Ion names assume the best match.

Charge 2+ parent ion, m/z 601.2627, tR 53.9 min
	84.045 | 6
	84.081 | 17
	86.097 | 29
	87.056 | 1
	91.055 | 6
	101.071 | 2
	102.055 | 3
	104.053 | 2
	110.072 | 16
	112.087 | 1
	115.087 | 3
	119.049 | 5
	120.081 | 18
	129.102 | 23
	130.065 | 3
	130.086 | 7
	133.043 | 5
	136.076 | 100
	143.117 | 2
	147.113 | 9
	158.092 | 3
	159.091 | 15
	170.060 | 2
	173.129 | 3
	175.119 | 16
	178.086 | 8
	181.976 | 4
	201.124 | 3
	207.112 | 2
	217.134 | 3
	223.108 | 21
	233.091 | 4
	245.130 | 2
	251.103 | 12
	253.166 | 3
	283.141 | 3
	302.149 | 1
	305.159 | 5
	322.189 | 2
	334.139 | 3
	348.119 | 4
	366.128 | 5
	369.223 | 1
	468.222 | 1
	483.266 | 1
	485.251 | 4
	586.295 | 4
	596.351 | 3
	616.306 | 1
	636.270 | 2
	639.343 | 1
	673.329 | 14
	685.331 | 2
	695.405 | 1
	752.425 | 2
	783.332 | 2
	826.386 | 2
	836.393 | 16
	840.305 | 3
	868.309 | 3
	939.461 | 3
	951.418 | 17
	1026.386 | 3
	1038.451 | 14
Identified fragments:
175.12,y1+ +R
322.19,y2+ +F
485.25,y3+ +Y
586.30,y4+ +T
673.33,y5+ +S
836.39,y6+ +Y
951.42,y7+ +D
1038.45,y8+ +S
251.10,b2+ +YS
366.13,b3+ +D
158.09,y1-NH3+
305.16,y2-NH3+
468.22,y3-NH3+
233.09,b2-H2O+
348.12,b3-H2O+
223.11,a2+
112.09,immonium R-NH3
120.08,immonium F
136.08,immonium Y
Interpretation: YSDYSTYFR
Certainty: near certain
Modified residues: none
Elemental formula: C56H72N12O18
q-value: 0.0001
From protein: alpha-mannosidase (DPMN_035724, A0A9D4M9P2)
Position in protein: 1184-1192
Protein's organism: Dreissena polymorpha
Neutral mass: 1200.511 Da
Order not shown by the fragments: none

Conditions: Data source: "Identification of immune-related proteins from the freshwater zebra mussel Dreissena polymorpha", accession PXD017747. Taxonomy: Dreissena polymorpha. The sample was digested using trypsin. The experiment used Q Exactive HF as its mass spectrometer.